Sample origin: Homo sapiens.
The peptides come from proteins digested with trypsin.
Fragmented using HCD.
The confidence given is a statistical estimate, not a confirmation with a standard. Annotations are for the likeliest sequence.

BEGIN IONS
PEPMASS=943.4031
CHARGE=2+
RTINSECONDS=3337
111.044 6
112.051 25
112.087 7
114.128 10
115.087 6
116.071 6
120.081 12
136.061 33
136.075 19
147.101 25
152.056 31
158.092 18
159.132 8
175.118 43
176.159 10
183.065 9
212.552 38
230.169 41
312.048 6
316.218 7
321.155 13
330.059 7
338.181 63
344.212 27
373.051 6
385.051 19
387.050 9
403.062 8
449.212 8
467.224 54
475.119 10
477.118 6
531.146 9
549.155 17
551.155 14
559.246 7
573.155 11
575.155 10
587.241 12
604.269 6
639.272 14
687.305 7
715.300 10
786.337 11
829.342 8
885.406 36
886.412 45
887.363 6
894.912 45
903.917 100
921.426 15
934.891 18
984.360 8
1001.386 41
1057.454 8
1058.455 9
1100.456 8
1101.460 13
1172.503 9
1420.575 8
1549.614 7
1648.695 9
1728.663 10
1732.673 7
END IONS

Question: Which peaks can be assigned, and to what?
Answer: 112.087 (imm R-NH3), 120.081 (imm F), 136.075 (imm Y), 158.092 (y1-NH3+), 175.118 (y1+), 230.169 (tag ion), 316.218 (a1+), 321.155 (y2-NH3+), 338.181 (y2+), 344.212 (b1+), 449.212 (y3-H2O+), 467.224 (y3+), 559.246 (a2+), 587.241 (b2+), 639.272 (y5+), 687.305 (a3+), 715.300 (b3+), 786.337 (y6+), 829.342 (b4+), 885.406 (y7+), 934.891 (parent-NH3++), 984.360 (b6-NH3+), 1001.386 (b6+), 1057.454 (y9+), 1058.455 (y9+ M+1), 1100.456 (b7+)

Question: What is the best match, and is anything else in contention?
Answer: [TMT6plex]-NY[Phospho]QNGDVFGDEYR, firm

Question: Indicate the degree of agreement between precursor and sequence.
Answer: Compared with the calculated m/z (943.4014), the error amounts to +1.8 ppm.

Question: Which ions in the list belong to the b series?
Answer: b1, b2, b3, b4, b6 and b7.

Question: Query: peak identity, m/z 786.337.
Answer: Peak at m/z 786.337, assigned y6+: the last 6 residues (FGDEYR), charge 1+.